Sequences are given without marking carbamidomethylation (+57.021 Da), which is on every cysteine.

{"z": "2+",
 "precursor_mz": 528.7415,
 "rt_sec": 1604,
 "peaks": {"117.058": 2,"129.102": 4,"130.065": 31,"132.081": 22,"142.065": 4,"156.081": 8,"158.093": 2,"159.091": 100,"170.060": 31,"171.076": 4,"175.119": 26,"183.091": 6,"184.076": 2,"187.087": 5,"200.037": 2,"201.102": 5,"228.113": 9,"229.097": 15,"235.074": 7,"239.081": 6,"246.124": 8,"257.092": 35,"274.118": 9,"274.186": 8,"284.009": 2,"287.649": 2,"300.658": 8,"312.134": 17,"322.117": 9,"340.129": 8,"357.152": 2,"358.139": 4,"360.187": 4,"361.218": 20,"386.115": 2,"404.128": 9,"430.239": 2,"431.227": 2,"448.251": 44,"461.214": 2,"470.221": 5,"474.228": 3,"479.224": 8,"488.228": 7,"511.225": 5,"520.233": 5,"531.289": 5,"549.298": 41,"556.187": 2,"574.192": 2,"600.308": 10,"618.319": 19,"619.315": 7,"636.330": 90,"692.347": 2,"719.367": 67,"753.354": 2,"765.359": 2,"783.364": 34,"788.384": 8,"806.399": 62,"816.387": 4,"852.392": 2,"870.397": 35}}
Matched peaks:
y1-NH3	158.09
imm(W)	159.09
y1	175.12
internal SM[+15.9949]	235.07
a2	246.12
b2	274.12
y2	274.19
b3-CH4SO	357.15
y3	361.22
y4-H2O	430.24
y4-NH3	431.23
y4	448.25
precursor-NH3++	520.23
y5-H2O	531.29
y5	549.30
y6-H2O	618.32
y6	636.33
y7-CH4SO	719.37
y7-H2O	765.36
y7	783.36
y8-CH4SO	806.40
y8-H2O	852.39
y8	870.40
Leading candidate: WSM[+15.9949]STSSVR
P(correct): 99%
Modified residues: oxidation on M3
Monoisotopic mass: 1055.4706 Da
Mass error: -2.0 ppm
Bonds covered: 8 of 8
Taxon: Homo sapiens
Precursor neutral mass: 1055.468 Da

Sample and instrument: This sample is of Homo sapiens origin. MS/MS fragmentation: HCD.